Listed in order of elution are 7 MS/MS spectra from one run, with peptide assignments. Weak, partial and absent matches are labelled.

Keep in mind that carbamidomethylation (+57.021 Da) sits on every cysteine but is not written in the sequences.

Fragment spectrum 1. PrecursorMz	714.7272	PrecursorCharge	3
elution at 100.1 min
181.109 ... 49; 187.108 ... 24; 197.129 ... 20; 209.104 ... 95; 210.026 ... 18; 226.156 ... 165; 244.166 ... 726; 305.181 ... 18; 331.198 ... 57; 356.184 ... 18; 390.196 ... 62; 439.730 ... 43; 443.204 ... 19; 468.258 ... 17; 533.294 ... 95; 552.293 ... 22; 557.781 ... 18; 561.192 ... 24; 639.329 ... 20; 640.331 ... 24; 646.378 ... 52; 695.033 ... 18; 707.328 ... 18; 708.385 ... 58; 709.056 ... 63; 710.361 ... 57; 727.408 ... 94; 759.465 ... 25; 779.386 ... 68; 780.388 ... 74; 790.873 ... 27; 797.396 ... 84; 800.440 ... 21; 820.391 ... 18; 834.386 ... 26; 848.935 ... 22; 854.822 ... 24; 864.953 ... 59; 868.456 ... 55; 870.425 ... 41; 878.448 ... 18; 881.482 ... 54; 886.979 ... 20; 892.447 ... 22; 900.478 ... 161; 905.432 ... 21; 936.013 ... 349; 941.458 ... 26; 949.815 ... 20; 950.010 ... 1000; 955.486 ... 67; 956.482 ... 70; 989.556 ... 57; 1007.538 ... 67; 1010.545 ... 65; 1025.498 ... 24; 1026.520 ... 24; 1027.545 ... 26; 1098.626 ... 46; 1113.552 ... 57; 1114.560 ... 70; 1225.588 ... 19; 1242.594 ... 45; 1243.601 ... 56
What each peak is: no ion series assigned
Peptide call: none found

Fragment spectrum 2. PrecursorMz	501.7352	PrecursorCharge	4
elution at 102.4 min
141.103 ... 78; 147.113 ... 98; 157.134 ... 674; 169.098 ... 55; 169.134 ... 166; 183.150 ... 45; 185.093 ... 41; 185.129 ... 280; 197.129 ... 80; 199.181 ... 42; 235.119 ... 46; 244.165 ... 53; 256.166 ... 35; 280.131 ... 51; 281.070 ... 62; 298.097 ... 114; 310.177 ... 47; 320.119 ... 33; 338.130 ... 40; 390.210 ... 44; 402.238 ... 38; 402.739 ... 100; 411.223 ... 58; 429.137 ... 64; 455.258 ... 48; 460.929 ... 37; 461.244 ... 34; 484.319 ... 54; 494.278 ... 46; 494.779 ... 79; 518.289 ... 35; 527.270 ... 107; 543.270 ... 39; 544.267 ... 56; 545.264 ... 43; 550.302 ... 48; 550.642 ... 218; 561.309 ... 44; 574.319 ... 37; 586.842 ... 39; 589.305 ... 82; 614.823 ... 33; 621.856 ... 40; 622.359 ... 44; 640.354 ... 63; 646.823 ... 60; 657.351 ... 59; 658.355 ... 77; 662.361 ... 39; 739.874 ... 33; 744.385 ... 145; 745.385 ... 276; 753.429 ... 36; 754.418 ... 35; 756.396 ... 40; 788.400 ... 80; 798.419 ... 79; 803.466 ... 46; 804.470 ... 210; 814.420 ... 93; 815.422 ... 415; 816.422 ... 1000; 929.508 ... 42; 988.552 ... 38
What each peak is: 147.11: y1 +K | 589.31: y10(2+) | 646.82: y11(2+) +D | 739.87: y13(2+) +SV | 788.40: y14(2+) +P | 429.14: b3 +MCH | 614.82: y11-CH4SO(2+) | 756.40: y14-CH4SO(2+)
Peptide call: MCHPSVDGFTPRLPM[Oxidation]N[Deamidated]K
Certainty: 30%
Other possibilities: something unlisted, 70%

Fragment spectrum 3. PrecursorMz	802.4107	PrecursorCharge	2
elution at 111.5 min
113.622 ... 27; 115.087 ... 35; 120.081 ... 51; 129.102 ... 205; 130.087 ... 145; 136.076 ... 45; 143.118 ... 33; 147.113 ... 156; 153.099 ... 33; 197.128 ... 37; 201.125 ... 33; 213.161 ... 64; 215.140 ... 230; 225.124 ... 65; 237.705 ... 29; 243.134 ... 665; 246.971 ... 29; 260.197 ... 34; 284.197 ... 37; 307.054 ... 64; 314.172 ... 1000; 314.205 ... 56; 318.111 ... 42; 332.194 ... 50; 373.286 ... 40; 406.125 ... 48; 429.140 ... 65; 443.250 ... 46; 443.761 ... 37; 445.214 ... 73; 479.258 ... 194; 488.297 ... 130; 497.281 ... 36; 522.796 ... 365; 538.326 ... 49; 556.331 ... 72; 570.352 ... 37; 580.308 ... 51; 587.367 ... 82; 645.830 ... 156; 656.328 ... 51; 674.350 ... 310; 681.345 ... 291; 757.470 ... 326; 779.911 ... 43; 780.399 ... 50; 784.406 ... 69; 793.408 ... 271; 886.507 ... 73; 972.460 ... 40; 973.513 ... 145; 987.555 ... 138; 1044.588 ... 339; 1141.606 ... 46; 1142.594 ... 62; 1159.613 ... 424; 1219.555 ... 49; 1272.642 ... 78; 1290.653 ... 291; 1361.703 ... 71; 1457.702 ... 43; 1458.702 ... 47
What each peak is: 147.11: y1 +K | 332.19: y3 +GQ | 488.30: y4 +R | 587.37: y5 +V | 757.47: y7 +GL | 886.51: y8 +E | 443.76: y8(2+) | 987.56: y9 +T | 1044.59: y10 +G | 522.80: y10(2+) | 1159.61: y11 +D | 580.31: y11(2+) | 1290.65: y12 +M | 645.83: y12(2+) | 1361.70: y13 +A | 681.35: y13(2+) | 243.13: b2 +[Formyl]-TI | 314.17: b3 +A | 445.21: b4 +M | 1272.64: b12 | 1457.70: b14 +GQ | 129.10: y1-H2O | 130.09: y1-NH3 | 1141.61: y11-H2O | 1142.59: y11-NH3 | 225.12: b2-H2O | 656.33: b13-H2O(2+) | 215.14: a2 | 793.41: prec-H2O(2+) | 213.16: int. LV | 318.11: int. AMD | 1458.70: b14+i
Peptide call: [Formyl]-TIAMDGTEGLVRGQK
Certainty: 70%
Other possibilities: T[Formyl]IAMDGTEGLVRGQK, 15%; something unlisted, 15%
Same sequence; the site is what is uncertain.

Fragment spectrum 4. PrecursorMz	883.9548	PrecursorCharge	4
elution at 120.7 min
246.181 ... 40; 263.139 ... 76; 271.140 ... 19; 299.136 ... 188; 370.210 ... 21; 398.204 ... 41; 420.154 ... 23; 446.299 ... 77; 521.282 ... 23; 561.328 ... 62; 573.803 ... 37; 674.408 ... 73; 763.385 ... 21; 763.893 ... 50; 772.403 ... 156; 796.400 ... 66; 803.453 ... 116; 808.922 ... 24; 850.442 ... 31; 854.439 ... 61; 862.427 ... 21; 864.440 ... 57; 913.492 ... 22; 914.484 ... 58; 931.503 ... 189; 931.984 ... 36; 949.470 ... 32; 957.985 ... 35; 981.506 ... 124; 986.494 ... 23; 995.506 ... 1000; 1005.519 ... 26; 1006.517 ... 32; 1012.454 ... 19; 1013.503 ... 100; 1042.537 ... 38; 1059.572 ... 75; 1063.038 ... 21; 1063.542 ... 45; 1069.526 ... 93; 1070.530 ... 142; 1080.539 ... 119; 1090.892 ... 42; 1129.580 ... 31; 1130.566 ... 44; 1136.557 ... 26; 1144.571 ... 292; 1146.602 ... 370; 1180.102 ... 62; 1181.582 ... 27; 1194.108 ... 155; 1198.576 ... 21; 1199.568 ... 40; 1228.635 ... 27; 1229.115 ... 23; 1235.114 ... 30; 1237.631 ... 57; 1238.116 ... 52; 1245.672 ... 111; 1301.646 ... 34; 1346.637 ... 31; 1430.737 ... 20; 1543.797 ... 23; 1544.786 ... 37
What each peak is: 246.18: y2 +VK | 446.30: y4 +TV | 561.33: y5 +D | 674.41: y6 +L | 803.45: y7 +E | 931.50: y8 +Q | 1059.57: y9 +Q | 1146.60: y10 +S | 573.80: y10(2+) | 1245.67: y11 +V | 1430.74: y13 +GQ | 1543.80: y14 +P[Oxidation] | 772.40: y14(2+) | 1090.89: y31(3+) | 263.14: b2 +YV | 854.44: b16(2+) | 995.51: b19(2+) +PGQ | 1080.54: b21(2+) +P[Oxidation]G | 1144.57: b22(2+) +Q | 763.39: b22(3+) | 1194.11: b23(2+) +V | 796.40: b23(3+) | 1237.63: b24(2+) +S | 1301.65: b25(2+) +Q | 1129.58: b32(3+) | 913.49: y8-H2O | 914.48: y8-NH3 | 1042.54: y9-NH3 | 521.28: y9-H2O(2+) | 1228.64: y11-NH3 | 763.89: y14-NH3(2+) | 986.49: b19-H2O(2+) | 1229.12: b24-NH3(2+) | 299.14: int. GQP[Oxidation] | 398.20: int. P[Oxidation]GQV
Peptide call: YVSSLTEEISRRGAGTPGQP[Oxidation]GQVSQQELDTVVK
Certainty: 40%
Other possibilities: something unlisted, 60%

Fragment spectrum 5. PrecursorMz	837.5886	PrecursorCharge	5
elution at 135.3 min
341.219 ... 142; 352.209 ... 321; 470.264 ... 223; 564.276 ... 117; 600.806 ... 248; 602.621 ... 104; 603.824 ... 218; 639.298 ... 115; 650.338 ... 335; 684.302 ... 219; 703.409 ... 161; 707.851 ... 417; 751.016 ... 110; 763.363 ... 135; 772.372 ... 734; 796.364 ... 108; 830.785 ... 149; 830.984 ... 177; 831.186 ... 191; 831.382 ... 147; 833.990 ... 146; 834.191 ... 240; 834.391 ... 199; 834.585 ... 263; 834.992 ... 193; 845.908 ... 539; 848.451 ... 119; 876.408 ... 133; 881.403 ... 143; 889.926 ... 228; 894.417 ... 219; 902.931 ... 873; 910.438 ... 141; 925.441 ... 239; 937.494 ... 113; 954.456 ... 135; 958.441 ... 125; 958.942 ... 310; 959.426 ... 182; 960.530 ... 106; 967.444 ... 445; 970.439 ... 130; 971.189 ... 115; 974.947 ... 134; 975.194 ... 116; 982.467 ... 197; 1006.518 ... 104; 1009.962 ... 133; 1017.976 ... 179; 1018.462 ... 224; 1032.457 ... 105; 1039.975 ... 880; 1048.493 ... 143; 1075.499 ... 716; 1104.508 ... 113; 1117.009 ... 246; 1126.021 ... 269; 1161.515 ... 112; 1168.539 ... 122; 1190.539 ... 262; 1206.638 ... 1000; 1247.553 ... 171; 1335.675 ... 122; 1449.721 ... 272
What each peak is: 703.41: y6 | 352.21: y6(2+) | 1006.52: y9 +STD | 600.81: y11(2+) +GH | 650.34: y12(2+) +V | 707.85: y13(2+) +D | 772.37: y14(2+) +E | 845.91: y15(2+) +F | 564.28: y15(3+) | 902.93: y16(2+) +N | 967.44: y17(2+) +E | 1017.98: y18(2+) +T | 684.30: b5 | 889.93: b15(2+) | 925.44: b16(2+) +A | 982.47: b18(2+) +GG | 1039.98: b19(2+) +D | 1075.50: b20(2+) +A | 1126.02: b21(2+) +T | 751.02: b21(3+) | 1190.54: b22(2+) +E | 1247.55: b23(2+) +N | 763.36: y14-H2O(2+) | 894.42: y16-NH3(2+) | 958.44: y17-H2O(2+) | 958.94: y17-NH3(2+) | 881.40: b15-NH3(2+) | 1117.01: b21-H2O(2+) | 833.99: prec-H2O(5+) | 834.19: prec-NH3(5+) | 834.39: prec-NH3(5+)+i | 834.59: prec-NH3(5+)+2i
Peptide call: [Formyl]-FLEEHPGGEEVLREQAGGDATENFEDVGHSTDARELSK
Certainty: 40%
Other possibilities: something unlisted, 60%

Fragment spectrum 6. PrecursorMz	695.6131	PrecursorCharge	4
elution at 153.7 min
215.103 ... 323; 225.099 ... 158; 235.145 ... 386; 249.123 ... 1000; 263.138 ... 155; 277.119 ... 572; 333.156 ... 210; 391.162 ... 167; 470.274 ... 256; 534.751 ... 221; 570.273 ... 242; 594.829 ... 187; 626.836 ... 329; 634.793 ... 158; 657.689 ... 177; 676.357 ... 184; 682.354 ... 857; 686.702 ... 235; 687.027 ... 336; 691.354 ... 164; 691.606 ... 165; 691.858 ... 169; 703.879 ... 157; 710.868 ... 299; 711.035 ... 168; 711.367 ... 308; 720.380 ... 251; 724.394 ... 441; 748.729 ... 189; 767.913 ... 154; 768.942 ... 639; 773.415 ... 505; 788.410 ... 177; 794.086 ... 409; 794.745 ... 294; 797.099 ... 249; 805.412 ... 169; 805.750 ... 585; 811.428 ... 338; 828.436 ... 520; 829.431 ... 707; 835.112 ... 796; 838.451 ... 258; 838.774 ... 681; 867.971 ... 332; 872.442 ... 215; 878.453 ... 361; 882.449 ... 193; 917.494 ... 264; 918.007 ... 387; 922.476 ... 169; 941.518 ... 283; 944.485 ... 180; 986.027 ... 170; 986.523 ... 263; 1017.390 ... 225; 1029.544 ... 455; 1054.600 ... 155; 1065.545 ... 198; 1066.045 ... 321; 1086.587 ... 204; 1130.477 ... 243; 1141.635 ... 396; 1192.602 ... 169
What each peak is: 828.44: y8 | 941.52: y9 +L | 1054.60: y10 +L | 1141.64: y11 +S | 703.88: y13(2+) +HQ | 767.91: y14(2+) +Q | 811.43: y15(2+) +S | 867.97: y16(2+) +I | 917.49: y17(2+) +V | 986.03: y18(2+) +H | 657.69: y18(3+) | 1029.54: y19(2+) +S | 686.70: y19(3+) | 724.39: y20(3+) +L | 773.42: y21(3+) +F | 797.10: y22(3+) +A | 835.11: y23(3+) +N | 277.12: b2 +FE | 391.16: b3 +N | 878.45: b24(3+) | 626.84: y12-NH3(2+) | 249.12: a2 | 691.35: prec-NH3(4+) | 225.10: int. SH | 333.16: int. NAF | 691.61: prec-NH3(4+)+i | 691.86: prec-NH3(4+)+2i | 986.52: y18(2+)+i
Peptide call: FENAFLSHVISQHQSLLGNIRSD[Dehydrated]GK
Certainty: 65%
Other possibilities: FENAFLSHVISQHQSLLGNIRS[Dehydrated]DGK, 25%; something unlisted, 10%
Same sequence; the site is what is uncertain.

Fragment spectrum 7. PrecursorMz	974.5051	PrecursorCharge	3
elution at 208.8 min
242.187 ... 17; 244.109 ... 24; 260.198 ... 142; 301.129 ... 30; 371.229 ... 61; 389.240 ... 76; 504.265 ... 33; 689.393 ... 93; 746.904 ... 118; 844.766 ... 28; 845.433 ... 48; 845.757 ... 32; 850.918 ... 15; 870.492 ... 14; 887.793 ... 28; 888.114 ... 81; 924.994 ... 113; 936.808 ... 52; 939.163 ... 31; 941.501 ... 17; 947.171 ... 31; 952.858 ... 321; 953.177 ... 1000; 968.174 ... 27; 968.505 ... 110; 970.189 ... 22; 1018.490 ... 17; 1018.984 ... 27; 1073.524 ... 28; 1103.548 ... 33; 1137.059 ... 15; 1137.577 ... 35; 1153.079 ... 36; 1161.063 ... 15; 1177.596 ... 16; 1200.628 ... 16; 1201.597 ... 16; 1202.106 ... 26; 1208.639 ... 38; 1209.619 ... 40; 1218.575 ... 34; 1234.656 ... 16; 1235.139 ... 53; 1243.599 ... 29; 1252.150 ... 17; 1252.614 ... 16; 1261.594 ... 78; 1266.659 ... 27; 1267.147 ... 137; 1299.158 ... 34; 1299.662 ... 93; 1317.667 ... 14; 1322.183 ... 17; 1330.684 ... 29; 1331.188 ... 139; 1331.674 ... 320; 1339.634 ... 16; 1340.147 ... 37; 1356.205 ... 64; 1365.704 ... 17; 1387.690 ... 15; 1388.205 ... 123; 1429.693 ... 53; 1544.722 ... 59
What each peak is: 260.20: y2 +LK | 389.24: y3 +E | 504.27: y4 +D | 689.39: y12(2+) | 746.90: y13(2+) +D | 924.99: y16(2+) +RAE | 1208.64: y21(2+) | 1252.15: y22(2+) +S | 1331.19: y24(2+) +GT | 887.79: y24(3+) | 936.81: y25(3+) +M[Oxidation] | 1073.52: b10 | 1429.69: b13 +RAE | 1544.72: b14 +D | 850.92: b15(2+) +R | 1103.55: b20(2+) | 1153.08: b21(2+) +V | 1209.62: b22(2+) +L | 1267.15: b23(2+) +D | 1331.67: b24(2+) +E | 1388.21: b25(2+) +L | 242.19: y2-H2O | 371.23: y3-H2O | 1322.18: y24-H2O(2+) | 1365.70: b13-CH4SO | 1200.63: b22-H2O(2+) | 968.51: prec-H2O(3+)
Peptide call: IM[Oxidation]GTSPLQ[Deamidated]IDRAEDRSIFSAVLDELK
Certainty: 90%
Other possibilities: none close

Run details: Taxon: Mus musculus. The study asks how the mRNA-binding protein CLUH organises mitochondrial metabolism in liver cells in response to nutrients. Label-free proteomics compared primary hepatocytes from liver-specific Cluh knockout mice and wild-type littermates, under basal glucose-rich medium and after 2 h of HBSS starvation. Protein digestion was performed with trypsin. Peptides were fragmented with HCD and the spectra were recorded on Q Exactive.